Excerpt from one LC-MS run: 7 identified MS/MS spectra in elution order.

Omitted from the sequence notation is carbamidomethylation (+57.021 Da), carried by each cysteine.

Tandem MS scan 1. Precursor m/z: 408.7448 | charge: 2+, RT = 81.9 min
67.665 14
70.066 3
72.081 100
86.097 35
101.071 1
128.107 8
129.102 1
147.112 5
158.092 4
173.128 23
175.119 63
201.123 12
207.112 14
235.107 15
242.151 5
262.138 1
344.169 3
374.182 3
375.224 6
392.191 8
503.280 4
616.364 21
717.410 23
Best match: VTLQLDK
Estimated probability: 99%
Other possibilities: none close
What each peak is: 147.11 -> y1, 262.14 -> y2, 375.22 -> y3, 503.28 -> y4, 616.36 -> y5, 717.41 -> y6, 201.12 -> b2, 129.10 -> y1-H2O, 173.13 -> a2, 242.15 -> LQ internal, 72.08 -> imm. V, 86.10 -> imm. L/I, 101.07 -> imm. Q

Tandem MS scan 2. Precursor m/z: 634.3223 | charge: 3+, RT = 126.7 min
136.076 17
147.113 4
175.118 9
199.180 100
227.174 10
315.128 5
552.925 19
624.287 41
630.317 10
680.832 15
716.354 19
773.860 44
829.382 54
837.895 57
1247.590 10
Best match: LIQDALSDEAWNRNGAK
Estimated probability: 90%
Other possibilities: none close
What each peak is: 147.11 -> y1, 1247.59 -> y11, 624.29 -> y11++, 680.83 -> y12++, 716.35 -> y13++, 773.86 -> y14++, 837.90 -> y15++, 227.17 -> b2, 829.38 -> y15-NH3++, 199.18 -> a2, 315.13 -> QDA internal

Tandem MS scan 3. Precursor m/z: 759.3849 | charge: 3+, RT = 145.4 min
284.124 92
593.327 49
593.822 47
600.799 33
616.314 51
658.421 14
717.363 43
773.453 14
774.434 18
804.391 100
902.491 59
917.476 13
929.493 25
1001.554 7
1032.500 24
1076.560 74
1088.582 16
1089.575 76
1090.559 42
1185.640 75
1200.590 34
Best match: VSLSDKGELFPADLSTGQQQR
Estimated probability: 90%
Other possibilities: none close
What each peak is: 616.31 -> y5, 717.36 -> y6, 804.39 -> y7, 917.48 -> y8, 1032.50 -> y9, 1200.59 -> y11, 600.80 -> y11++, 929.49 -> b9, 1076.56 -> b10, 284.12 -> PAD internal

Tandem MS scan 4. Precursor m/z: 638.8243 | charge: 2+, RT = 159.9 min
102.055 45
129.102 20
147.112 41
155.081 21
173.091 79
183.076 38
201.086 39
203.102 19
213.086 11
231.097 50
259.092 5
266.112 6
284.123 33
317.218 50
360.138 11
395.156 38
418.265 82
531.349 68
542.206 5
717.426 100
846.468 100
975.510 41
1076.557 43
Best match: EATEEWLTGLK
Estimated probability: 99%
Other possibilities: none close
What each peak is: 147.11 -> y1, 317.22 -> y3, 418.27 -> y4, 531.35 -> y5, 717.43 -> y6, 846.47 -> y7, 975.51 -> y8, 1076.56 -> y9, 201.09 -> b2, 129.10 -> y1-H2O, 183.08 -> b2-H2O, 284.12 -> b3-H2O, 542.21 -> b5-H2O, 102.06 -> a1, 173.09 -> a2, 203.10 -> TE-CO internal, 213.09 -> TE-H2O internal, 231.10 -> TE internal, 259.09 -> EE internal, 360.14 -> TEE internal

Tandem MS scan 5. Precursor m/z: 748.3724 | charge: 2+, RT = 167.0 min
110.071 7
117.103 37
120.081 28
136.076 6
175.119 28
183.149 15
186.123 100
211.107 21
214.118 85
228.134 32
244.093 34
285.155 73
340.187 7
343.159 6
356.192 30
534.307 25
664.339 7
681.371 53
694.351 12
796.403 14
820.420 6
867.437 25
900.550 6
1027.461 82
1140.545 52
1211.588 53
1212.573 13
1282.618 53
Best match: NVAALCADFPVYR
Estimated probability: 99%
Other possibilities: none close
What each peak is: 175.12 -> y1, 534.31 -> y4, 681.37 -> y5, 796.40 -> y6, 867.44 -> y7, 1027.46 -> y8, 1140.55 -> y9, 1211.59 -> y10, 1282.62 -> y11, 214.12 -> b2, 285.16 -> b3, 356.19 -> b4, 664.34 -> y5-NH3, 186.12 -> a2, 120.08 -> imm. F, 136.08 -> imm. Y

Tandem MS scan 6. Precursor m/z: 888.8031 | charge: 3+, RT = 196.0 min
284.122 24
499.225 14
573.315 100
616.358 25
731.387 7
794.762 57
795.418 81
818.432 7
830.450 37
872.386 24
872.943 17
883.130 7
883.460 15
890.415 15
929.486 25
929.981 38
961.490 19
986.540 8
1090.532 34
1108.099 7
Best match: [Gln->pyro-Glu]-QVAPADKIIGVAQGDKEMVDVVGWR
Estimated probability: 90%
Other possibilities: none close
What each peak is: 616.36 -> y5, 731.39 -> y6, 830.45 -> y7, 961.49 -> y8, 1090.53 -> y9, 929.98 -> y17++, 1108.10 -> y20++, 883.13 -> p-NH3+++, 284.12 -> PAD internal, 883.46 -> p-NH3+++ 13C

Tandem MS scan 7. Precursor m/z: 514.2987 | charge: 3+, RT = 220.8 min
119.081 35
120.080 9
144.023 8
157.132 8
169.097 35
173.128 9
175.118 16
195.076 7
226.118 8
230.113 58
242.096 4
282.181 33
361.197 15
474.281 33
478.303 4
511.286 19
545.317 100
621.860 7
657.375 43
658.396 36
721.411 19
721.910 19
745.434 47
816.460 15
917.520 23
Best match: TQPAILTASIALWR
Estimated probability: 99%
Other possibilities: none close
What each peak is: 175.12 -> y1, 361.20 -> y2, 474.28 -> y3, 545.32 -> y4, 658.40 -> y5, 745.43 -> y6, 917.52 -> y8, 230.11 -> b2, 511.29 -> b5, 169.10 -> PA internal, 226.12 -> QP internal, 282.18 -> PAI internal

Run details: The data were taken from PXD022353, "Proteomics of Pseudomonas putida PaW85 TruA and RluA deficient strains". The sample under study is from Pseudomonas putida KT2440. The sample: strain: PaW85 (KT2440 isogenic); material: whole cells; genotype: truA deletion; medium: M9 glucose + casamino acids; time: mid-log phase. Proteolytic enzyme: trypsin. Analysis was carried out on LTQ Orbitrap XL.